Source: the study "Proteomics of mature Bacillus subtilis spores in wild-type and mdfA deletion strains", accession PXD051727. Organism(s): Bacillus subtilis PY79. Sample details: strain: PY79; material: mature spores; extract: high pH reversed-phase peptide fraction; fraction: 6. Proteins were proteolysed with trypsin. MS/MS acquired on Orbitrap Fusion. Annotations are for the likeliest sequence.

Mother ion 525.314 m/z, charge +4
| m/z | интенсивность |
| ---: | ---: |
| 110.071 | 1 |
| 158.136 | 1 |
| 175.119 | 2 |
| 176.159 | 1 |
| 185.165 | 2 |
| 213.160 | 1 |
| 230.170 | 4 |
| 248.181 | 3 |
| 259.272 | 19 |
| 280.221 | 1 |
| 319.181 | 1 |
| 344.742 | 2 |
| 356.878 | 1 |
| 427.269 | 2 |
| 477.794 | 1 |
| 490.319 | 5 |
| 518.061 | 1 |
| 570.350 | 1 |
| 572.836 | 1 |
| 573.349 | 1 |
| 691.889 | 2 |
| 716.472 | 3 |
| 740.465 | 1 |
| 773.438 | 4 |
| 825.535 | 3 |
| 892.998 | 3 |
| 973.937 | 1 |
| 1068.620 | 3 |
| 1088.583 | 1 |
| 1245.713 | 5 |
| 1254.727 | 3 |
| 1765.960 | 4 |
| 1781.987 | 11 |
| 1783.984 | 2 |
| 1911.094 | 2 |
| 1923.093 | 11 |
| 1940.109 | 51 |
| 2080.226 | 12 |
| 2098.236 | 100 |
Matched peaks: 175.119: y1 +R | 572.836: y8²⁺ | 1245.713: y9 +T | 691.889: y10²⁺ +H | 716.472: b2 +[TMT6plex]-K[TMT6plex]E | 427.269: b3²⁺ +H | 477.794: b4²⁺ +T | 1068.620: b5 +N | 356.878: b5³⁺ | 1254.727: b7 +VS | 740.465: y4-NH3 | 825.535: a3 | 2098.236: p | 110.071: Imm-H | 230.170: tag ion
Peptide call: [TMT6plex]-K[TMT6plex]EHTNVSSPQK[TMT6plex]R (0.90)
PTMs: a TMT 6/10/11-plex tag on the N-terminus, a TMT 6/10/11-plex tag on K1 and a TMT 6/10/11-plex tag on K11
Elemental formula: C82[13C]12H159N24[15N]3O26
Calculated mass: 2097.2263 Da
Matched intensity: 48%
Bonds covered: 6 of 11
From protein: Small ribosomal subunit protein uS12 (rpsL, P21472)
Observed mass: 2097.227 Da
Order not fixed by the main ion series: K1-E2, V6-S7, S8-K11